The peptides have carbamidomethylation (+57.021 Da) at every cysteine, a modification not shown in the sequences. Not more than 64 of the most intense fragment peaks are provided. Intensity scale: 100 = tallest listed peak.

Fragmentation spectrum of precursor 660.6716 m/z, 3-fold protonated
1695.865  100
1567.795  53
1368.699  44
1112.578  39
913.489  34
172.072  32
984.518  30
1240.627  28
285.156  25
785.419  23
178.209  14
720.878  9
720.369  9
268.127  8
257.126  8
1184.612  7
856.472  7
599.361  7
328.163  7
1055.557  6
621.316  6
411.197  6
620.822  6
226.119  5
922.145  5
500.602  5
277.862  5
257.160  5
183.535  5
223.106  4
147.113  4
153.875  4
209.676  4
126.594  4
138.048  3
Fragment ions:
y1 +K	147.113
y6	599.361
y8 +GE	785.419
y9 +A	856.472
y10 +G	913.489
y11 +A	984.518
y12 +A	1055.557
y13 +G	1112.578
y15 +GA	1240.627
y15++	620.822
y17 +GA	1368.699
y18++ +A	720.369
y20 +GA	1567.795
y22 +GA	1695.865
b2 +NG	172.072
b3 +L	285.156
b3-NH3	268.127
a3	257.160
GAGA internal	257.126
Likeliest peptide: NGLGAGAAGAGAGAAGAGEGARPAK
P(correct): 99%
Other possibilities: none
PTMs: none
Chemical formula: C80H134N30O29
Monoisotopic mass: 1978.9933 Da
Share of listed intensity explained: 83%
Protein's organism: Trichoplusia ni
Residues whose order the peaks leave open: N1-G2, G4-A5, G6-A7, G9-A10, G11-A12, G18-E19, G20-A24

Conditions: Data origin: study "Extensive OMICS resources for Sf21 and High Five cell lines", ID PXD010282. Species listed for the study: Spodoptera frugiperda and Trichoplusia ni. The sample: strain: High Five; material: cells; extract: tryptic peptides, high pH reversed-phase prefractionated; method: MaxQuant Andromeda peak list, HCD FTMS. Proteins were proteolysed with trypsin. Where isotope peaks gave a fragment's charge, it was converted to its singly charged m/z.